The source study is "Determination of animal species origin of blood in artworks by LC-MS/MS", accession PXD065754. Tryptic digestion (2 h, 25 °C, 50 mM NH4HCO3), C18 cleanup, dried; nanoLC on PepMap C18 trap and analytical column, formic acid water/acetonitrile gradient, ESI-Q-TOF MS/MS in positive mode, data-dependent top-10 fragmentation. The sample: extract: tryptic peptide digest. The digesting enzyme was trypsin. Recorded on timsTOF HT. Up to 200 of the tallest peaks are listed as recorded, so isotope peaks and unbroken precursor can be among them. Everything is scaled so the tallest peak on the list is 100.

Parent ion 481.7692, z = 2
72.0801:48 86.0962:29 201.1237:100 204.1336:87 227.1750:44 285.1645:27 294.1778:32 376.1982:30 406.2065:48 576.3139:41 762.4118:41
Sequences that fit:
#1 SLVSGLW[Oxidation]GK (90%)
Chemical formula: C44H71N11O13; Monoisotopic mass: 961.5233 Da; Backbone bonds with an ion: 4 of 8; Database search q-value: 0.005
Peak labels:
b2 201.1237
y2 204.1336
y3 406.2065
V immonium 72.0801
y5 576.3139
y7 762.4118
L/I immonium 86.0962